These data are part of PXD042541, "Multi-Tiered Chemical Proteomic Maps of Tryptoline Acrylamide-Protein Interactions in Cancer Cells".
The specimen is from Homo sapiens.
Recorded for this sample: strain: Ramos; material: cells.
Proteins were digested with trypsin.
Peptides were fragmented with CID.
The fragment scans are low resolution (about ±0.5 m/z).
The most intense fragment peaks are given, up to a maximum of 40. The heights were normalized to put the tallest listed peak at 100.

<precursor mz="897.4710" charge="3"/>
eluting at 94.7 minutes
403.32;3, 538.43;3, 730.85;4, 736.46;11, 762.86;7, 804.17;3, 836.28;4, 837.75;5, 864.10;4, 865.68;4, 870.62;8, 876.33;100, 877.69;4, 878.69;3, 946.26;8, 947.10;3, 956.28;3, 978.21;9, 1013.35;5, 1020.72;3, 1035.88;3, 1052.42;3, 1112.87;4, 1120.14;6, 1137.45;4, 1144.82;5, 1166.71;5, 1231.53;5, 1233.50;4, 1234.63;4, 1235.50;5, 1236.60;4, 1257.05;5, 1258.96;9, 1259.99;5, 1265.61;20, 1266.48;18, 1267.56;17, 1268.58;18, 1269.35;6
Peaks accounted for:
y3 +LDR 403.32
y6 +AFD 736.46
y10 1166.71
y18^2+ 1120.14
b9^2+ 762.86
b11^2+ +MA 864.10
b13^2+ +LD 978.21
b16^2+ +AFD 1144.82
b18^2+ +LD 1258.96
Leading candidate: [TMTpro]-M[Oxidation]K[TMTpro]PAGSVNDMALDAFDLDR
Assignment confidence: near certain, 98%
Not ruled out: none found
Calculated mass: 2689.3701 Da
Error: +7.8 ppm
Matched intensity: 17%
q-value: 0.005
Protein: Ena/VASP-like protein (EVL, Q9UI08)
Protein positions: 364-382
Species: Homo sapiens
Residues whose order the peaks leave open: K2-D9, M10-A11, L12-D13, A14-D16, L17-D18